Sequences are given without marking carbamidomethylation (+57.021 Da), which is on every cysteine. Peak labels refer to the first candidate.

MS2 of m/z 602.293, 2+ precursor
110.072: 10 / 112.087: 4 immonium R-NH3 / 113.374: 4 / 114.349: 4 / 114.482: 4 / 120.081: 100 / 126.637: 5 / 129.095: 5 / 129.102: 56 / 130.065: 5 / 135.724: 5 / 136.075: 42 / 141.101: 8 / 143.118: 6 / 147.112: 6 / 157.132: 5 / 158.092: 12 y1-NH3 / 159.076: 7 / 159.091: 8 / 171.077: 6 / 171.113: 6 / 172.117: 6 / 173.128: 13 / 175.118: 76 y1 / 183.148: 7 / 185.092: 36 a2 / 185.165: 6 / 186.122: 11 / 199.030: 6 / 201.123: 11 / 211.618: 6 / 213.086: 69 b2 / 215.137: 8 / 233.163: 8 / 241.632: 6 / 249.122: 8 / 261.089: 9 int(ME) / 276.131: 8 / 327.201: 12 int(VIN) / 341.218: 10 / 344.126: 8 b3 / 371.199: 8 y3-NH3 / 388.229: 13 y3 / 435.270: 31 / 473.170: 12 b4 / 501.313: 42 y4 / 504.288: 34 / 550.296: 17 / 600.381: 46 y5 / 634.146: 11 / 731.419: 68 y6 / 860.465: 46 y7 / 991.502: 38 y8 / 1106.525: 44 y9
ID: PDMEMVINVR
Estimated confidence: confident
Mods: none; Chemical formula: C50H86N14O16S2; Calculated monoisotopic mass: 1202.5788 Da; Bonds covered: 8 of 9; From protein: Protein O-glucosyltransferase 1 (POGLUT1, Q8NBL1); Location: 123-132; Species: Homo sapiens

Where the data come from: The biological source of the sample is Homo sapiens. Note that fragmentation was by HCD.